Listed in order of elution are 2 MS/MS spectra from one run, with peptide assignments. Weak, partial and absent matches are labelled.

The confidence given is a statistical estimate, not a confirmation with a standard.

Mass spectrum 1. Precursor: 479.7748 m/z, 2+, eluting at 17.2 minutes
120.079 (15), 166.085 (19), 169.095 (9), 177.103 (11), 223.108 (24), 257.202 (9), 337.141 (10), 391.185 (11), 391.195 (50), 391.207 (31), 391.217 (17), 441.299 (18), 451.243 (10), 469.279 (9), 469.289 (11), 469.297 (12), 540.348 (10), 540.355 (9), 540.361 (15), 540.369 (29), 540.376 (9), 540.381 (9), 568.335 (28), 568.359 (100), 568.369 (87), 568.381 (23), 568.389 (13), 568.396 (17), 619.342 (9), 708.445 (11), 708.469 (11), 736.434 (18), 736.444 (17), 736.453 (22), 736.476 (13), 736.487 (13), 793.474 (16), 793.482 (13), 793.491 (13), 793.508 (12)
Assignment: RVNVVAPGF
Est. probability: 50%
Competing matches: LRAQVPQF [10%]
More than one peptide fits the precursor and some of the fragments.
Peak annotations (top candidate):
mz,ion
120.079,immonium F
166.085,y1
223.108,y2
391.195,y4
469.289,b4
540.361,a5
568.359,b5
736.444,b7
793.474,b8

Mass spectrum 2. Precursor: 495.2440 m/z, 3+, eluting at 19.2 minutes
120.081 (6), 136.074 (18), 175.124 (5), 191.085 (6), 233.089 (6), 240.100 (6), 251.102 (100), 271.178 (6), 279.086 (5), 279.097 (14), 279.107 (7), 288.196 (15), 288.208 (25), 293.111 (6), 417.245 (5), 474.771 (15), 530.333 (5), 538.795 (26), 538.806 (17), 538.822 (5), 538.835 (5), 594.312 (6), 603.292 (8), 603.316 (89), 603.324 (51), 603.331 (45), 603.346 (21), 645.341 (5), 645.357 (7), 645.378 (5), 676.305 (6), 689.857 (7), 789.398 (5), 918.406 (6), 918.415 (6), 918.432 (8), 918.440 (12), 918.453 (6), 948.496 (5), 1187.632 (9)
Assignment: DYEQFRDLELR
Est. probability: 99%
Chemical formula: C65H98N18O22
Error: -0.1 ppm
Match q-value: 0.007
Peak annotations:
mz,ion
120.081,immonium F
136.074,immonium Y
251.102,a2
271.178,y2-NH3
279.097,b2
293.111,int(YE)
417.245,y3
474.771,y7++
530.333,y4
538.795,y8++
594.312,y9-H2O++
603.316,y9++
645.357,y5

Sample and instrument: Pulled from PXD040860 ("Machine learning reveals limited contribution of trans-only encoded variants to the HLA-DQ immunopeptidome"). The sample material stems from Homo sapiens. Experimental condition: run type: fraction series; strain: IHW09004; material: HLA-homozygous B lymphoblastoid cells; medium: RPMI with 15% fetal bovine serum and sodium pyruvate; extract: HLA-DQ-bound peptides (SPVL3 antibody affinity eluate); fraction: RP-HPLC fraction 21. Proteolytic digestion was not part of the sample preparation. Measured on TripleTOF 5600.